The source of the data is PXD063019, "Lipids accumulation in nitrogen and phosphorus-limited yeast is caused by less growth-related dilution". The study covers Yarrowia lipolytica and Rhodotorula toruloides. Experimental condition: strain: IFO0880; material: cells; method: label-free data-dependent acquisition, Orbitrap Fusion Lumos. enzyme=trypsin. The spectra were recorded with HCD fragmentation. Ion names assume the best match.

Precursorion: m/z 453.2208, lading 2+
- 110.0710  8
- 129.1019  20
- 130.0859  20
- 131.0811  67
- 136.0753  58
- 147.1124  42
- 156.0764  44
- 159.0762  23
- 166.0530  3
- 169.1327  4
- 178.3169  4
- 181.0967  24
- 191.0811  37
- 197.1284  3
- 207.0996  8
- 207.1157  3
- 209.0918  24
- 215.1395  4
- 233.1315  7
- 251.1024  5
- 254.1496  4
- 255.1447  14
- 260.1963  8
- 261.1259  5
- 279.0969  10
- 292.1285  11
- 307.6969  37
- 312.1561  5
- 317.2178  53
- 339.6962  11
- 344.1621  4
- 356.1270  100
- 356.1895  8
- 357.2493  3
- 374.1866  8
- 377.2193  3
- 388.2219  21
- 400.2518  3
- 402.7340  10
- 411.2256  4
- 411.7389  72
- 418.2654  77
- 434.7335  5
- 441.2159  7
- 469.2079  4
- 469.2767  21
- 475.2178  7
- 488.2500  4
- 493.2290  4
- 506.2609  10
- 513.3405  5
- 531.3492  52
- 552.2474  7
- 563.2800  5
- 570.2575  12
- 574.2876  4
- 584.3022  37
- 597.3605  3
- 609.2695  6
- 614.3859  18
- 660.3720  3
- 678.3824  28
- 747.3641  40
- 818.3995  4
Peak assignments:
mz,ion
156.08,y1 +H
255.14,y2 +V
356.19,y3 +T
469.28,y4 +L
584.30,y5 +D
747.36,y6 +Y
374.19,y6^2
818.40,y7 +A
159.08,b2 +SA
131.08,a2
493.23,int(YDLT)
110.07,Imm-H
136.08,Imm-Y
Candidates:
  SAYDLTVH, high
PTMs: none | Chemical formula: C40H60N10O14 | Cleavages seen: 7 of 7 | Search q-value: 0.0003 | Precursor neutral mass: 904.427 Da | Termini: one end was not made by the enzyme